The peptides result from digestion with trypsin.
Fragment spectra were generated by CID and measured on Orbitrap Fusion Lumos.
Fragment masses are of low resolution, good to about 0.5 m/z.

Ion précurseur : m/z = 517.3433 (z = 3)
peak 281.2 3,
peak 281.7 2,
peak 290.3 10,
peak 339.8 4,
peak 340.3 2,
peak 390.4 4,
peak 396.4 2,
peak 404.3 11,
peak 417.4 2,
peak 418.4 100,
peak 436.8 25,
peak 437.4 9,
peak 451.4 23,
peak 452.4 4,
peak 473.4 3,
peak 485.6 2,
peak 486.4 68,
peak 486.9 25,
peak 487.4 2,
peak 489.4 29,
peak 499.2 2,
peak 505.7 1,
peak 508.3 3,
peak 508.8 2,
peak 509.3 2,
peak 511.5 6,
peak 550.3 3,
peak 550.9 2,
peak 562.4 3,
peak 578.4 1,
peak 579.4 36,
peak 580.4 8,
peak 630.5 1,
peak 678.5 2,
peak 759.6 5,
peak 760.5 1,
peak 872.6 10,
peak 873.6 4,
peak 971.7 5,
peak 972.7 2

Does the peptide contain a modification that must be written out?
Yes, list a TMTpro tag on the N-terminus and a TMTpro tag on K8.

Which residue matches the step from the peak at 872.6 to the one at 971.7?
The residue matching the gap of 99.1 is valine (V), residue mass 99.1.

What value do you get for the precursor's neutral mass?
Take the m/z, subtract 1.00728, multiply what remains by 3, and you get 1549.008 Da.

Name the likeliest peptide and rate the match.
(tmtpro)-LLVELVQK(tmtpro)
Certainty: 0.99

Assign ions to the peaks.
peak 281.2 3 n/a,
peak 281.7 2 n/a,
peak 290.3 10 y2++,
peak 339.8 4 y3++,
peak 340.3 2 n/a,
peak 390.4 4 a1+,
peak 396.4 2 y4++,
peak 404.3 11 n/a,
peak 417.4 2 n/a,
peak 418.4 100 b1+,
peak 436.8 25 b5++,
peak 437.4 9 n/a,
peak 451.4 23 y1+,
peak 452.4 4 y1+ isotope,
peak 473.4 3 n/a,
peak 485.6 2 n/a,
peak 486.4 68 b6++,
peak 486.9 25 n/a,
peak 487.4 2 n/a,
peak 489.4 29 n/a,
peak 499.2 2 n/a,
peak 505.7 1 n/a,
peak 508.3 3 n/a,
peak 508.8 2 n/a,
peak 509.3 2 n/a,
peak 511.5 6 prec-H2O+++,
peak 550.3 3 b7++,
peak 550.9 2 n/a,
peak 562.4 3 y2-NH3+,
peak 578.4 1 n/a,
peak 579.4 36 y2+,
peak 580.4 8 y2+ isotope,
peak 630.5 1 b3+,
peak 678.5 2 y3+,
peak 759.6 5 b4+,
peak 760.5 1 b4+ isotope,
peak 872.6 10 b5+,
peak 873.6 4 b5+ isotope,
peak 971.7 5 b6+,
peak 972.7 2 b6+ isotope

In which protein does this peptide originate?
DnaJ homolog subfamily C member 1 (DNAJC1, Q96KC8), residues 541 to 548.